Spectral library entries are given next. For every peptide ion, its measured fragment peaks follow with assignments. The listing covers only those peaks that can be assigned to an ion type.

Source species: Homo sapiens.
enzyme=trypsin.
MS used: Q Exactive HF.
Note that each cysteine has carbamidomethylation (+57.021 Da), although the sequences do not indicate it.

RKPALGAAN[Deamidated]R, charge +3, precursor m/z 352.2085
ion 157.109: 44 = y1-H2O
ion 158.093: 102 = y1-NH3
ion 175.119: 580 = y1
ion 268.177: 46 = b2-NH3
ion 273.120: 40 = y2-NH3
ion 285.204: 77 = b2
ion 290.146: 79 = y2
ion 361.184: 135 = y3
ion 425.299: 237 = a4
ion 432.221: 125 = y4
ion 453.294: 210 = b4
ion 489.243: 999 = y5
ion 602.325: 34 = y6
How sure: 99%